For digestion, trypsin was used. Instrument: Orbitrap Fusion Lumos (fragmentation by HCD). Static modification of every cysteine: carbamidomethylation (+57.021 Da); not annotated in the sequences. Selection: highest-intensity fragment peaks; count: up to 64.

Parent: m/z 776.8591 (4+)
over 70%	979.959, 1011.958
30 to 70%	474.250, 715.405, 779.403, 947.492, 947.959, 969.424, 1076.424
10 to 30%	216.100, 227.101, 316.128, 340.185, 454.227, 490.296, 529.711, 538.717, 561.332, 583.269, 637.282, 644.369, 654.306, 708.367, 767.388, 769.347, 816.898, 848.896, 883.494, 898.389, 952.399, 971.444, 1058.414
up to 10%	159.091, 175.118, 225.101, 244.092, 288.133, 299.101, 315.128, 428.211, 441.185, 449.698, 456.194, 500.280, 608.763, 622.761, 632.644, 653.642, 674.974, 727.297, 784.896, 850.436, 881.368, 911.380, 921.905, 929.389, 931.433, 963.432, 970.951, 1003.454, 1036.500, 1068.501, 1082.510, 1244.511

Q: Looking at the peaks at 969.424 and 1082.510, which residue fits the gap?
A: gap=113.086; residue=leucine or isoleucine (L/I); residue mass=113.084

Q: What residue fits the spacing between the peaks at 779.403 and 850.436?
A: Here the gap is 71.033, a match for alanine (A) with its residue mass of 71.037.

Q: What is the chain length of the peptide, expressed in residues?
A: The peptide has 27 residues.

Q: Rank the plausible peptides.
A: WEPELNEAIPNDERDTTM[+15.9949]PAAM[+15.9949]ATTLR, 99%

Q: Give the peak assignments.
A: 175.118 y1 | 490.296 y4 | 561.332 y5 | 708.367 y6 | 779.403 y7 | 850.436 y8 | 947.492 y9 | 474.250 y9^2 | 848.896 y15^2 | 963.432 y17^2 | 1011.958 y18^2 | 674.974 y18^3 | 1068.501 y19^2 | 316.128 b2 | 769.347 b6 | 898.389 b7 | 969.424 b8 | 1082.510 b9 | 644.369 y6-CH4SO | 715.405 y7-CH4SO | 883.494 y9-CH4SO | 816.898 y15-CH4SO^2 | 931.433 y17-CH4SO^2 | 979.959 y18-CH4SO^2 | 1003.454 y18-NH3^2 | 1036.500 y19-CH4SO^2 | 881.368 b7-NH3 | 952.399 b8-NH3 | 288.133 a2 | 227.101 int EP | 244.092 int NE | 315.128 int NEA | 340.185 int PEL | 428.211 int LNEA | 454.227 int PELN | 583.269 int PELNE | 654.306 int PELNEA | 727.297 int PNDERD | 159.091 imm. W

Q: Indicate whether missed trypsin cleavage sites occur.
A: Yes; the enzyme missed 1, after R14.

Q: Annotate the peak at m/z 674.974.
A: That peak, m/z 674.974, is y18^3: the last 18 residues (PNDERDTTMPAAMATTLR), charge 3+.

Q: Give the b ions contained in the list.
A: b2, b6, b7, b8 and b9.